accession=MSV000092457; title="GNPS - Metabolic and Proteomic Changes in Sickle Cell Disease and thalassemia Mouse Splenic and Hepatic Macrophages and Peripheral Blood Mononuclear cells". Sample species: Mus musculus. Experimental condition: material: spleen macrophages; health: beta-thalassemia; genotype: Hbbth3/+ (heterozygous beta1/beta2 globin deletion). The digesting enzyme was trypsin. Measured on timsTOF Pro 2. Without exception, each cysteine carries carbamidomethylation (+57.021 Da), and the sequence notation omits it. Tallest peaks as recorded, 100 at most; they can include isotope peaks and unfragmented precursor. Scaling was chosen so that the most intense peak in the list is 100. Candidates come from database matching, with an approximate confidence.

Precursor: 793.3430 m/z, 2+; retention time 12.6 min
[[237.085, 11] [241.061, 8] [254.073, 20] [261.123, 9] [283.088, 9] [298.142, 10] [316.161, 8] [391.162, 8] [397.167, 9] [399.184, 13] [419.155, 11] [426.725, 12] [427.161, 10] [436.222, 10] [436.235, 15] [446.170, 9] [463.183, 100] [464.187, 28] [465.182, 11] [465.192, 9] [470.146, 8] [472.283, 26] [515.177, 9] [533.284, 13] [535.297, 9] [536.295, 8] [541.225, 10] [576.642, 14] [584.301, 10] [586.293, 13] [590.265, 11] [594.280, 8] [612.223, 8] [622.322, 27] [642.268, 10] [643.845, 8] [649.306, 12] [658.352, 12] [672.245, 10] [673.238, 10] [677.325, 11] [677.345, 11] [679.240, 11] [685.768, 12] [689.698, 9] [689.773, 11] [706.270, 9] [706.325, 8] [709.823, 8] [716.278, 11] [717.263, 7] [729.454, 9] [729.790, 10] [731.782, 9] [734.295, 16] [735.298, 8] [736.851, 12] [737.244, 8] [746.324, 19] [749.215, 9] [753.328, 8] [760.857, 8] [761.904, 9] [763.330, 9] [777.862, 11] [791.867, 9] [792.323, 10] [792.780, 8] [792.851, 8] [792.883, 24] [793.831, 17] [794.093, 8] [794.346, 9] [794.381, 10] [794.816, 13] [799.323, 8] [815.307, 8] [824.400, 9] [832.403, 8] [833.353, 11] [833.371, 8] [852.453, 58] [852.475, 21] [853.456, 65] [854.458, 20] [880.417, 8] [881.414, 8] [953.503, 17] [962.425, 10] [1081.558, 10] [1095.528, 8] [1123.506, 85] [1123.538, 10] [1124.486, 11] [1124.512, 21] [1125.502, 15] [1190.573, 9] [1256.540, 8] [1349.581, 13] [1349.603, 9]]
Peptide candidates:
* AQVHVSEEGGEPEAM(+15.99), probability 65%
* something else, probability 35%
Neutral mass: 1584.671 Da
Labelled peaks: 298.14 [int(PEA)], 399.18 [y4-CH4SO+], 436.24 [b4+], 463.18 [y4+], 464.19 [y4+ 13C], 465.19 [y4+ 13C2], 535.30 [b5+], 622.32 [b6+], 642.27 [y7-CH4SO+], 706.27 [y7+], 880.42 [b8+], 881.41 [b8+ 13C], 1123.51 [b11+], 1124.51 [b11+ 13C], 1349.60 [b13+]